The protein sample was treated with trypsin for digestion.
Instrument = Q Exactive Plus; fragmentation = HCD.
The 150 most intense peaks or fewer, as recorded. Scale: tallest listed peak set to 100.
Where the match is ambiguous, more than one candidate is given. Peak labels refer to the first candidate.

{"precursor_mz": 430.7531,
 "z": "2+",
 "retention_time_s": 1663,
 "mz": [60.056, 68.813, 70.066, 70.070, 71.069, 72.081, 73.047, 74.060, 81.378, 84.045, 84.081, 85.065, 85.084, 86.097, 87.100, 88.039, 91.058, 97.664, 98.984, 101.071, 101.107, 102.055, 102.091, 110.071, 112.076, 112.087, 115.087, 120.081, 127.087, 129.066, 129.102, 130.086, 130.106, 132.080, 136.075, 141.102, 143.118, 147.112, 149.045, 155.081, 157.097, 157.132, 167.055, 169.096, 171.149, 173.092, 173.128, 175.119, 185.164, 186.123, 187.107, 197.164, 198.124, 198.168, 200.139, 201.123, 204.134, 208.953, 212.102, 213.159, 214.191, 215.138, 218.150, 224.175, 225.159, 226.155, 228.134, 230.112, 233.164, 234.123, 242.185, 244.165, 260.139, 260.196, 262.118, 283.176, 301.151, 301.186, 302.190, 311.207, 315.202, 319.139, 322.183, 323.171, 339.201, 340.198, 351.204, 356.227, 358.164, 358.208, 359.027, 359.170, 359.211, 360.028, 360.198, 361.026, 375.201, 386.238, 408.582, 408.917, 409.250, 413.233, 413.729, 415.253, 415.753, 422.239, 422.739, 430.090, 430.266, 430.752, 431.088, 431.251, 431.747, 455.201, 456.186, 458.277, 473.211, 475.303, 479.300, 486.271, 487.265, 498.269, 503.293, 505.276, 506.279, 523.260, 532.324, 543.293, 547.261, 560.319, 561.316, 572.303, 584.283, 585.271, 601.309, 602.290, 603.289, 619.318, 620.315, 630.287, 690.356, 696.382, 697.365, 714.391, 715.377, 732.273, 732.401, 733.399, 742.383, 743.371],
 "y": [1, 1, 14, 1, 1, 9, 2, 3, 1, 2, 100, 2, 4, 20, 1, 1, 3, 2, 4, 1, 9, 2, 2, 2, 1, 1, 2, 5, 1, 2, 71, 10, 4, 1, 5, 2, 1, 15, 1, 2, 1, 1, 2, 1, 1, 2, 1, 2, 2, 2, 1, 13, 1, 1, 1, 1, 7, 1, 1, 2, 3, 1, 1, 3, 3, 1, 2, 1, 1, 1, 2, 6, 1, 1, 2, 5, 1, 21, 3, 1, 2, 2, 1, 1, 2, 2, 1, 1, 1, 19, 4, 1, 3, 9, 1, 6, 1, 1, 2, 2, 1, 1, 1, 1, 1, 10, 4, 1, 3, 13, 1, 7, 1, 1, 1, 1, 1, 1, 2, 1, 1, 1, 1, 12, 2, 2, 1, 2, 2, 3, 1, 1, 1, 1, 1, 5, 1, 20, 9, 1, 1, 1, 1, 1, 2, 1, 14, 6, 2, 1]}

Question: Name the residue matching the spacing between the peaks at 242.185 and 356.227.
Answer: Gap: 114.042 | Match: asparagine (N) | Residue mass: 114.043

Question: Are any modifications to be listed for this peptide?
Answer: Negative.

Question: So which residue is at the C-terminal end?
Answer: Lysine, i.e. K.

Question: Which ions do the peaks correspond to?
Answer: 70.066 -> imm P, 71.069 -> imm P 13C, 84.081 -> imm K-17, 85.084 -> imm K-17 13C, 86.097 -> imm L/I, 87.100 -> imm L/I 13C, 101.107 -> a1, 120.081 -> imm F, 129.102 -> y1-18, 130.086 -> y1-17, 130.106 -> y1-18 13C, 147.112 -> y1, 186.123 -> y2-18, 187.107 -> y2-17, 204.134 -> y2, 212.102 -> internal GPG, 214.191 -> a2, 224.175 -> b2-18, 225.159 -> b2-17, 242.185 -> b2, 283.176 -> y3-18, 301.186 -> y3, 302.190 -> y3 13C, 319.139 -> internal NFG, 339.201 -> b3-17, 340.198 -> y4-18, 356.227 -> b3, 358.208 -> y4, 359.170 -> internal FGPG, 359.211 -> y4 13C, 375.201 -> internal INF, 422.239 -> precursor-17(2+), 422.739 -> precursor-17(2+) 13C, 430.752 -> precursor(2+), 431.251 -> precursor(2+) 13C, 475.303 -> a4, 486.271 -> b4-17, 503.293 -> b4, 505.276 -> y5, 506.279 -> y5 13C, 532.324 -> a5, 543.293 -> b5-17, 560.319 -> b5, 602.290 -> y6-17, 603.289 -> y6-17 13C, 619.318 -> y6, 696.382 -> b7-18, 697.365 -> b7-17, 714.391 -> b7, 715.377 -> y7-17, 732.401 -> y7, 733.399 -> y7 13C

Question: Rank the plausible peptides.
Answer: KINFGPGK
Probability correct: 99%

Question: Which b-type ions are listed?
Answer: b2, b3, b4, b5 and b7.

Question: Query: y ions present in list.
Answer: y1, y2, y3, y4, y5, y6 and y7.